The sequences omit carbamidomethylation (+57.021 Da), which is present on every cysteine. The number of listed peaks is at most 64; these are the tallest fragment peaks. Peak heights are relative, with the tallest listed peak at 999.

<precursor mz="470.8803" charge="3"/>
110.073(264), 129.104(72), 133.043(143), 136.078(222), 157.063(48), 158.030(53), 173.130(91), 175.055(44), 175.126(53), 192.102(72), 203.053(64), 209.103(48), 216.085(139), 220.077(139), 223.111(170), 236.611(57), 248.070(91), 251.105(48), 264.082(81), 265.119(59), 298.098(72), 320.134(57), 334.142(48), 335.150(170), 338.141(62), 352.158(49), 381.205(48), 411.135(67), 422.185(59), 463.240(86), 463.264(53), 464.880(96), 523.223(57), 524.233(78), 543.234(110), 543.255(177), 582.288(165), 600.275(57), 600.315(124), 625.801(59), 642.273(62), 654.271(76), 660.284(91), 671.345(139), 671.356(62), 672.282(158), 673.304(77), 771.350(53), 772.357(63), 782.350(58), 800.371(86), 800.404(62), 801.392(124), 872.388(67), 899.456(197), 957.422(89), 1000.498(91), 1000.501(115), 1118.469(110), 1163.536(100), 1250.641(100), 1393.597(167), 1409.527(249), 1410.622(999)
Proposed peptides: not identified

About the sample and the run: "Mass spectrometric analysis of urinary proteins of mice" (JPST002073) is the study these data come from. Sample organism: Mus musculus. Experimental condition: material: urine. Proteins were digested with trypsin. The experiment used TripleTOF 5600 as its mass spectrometer.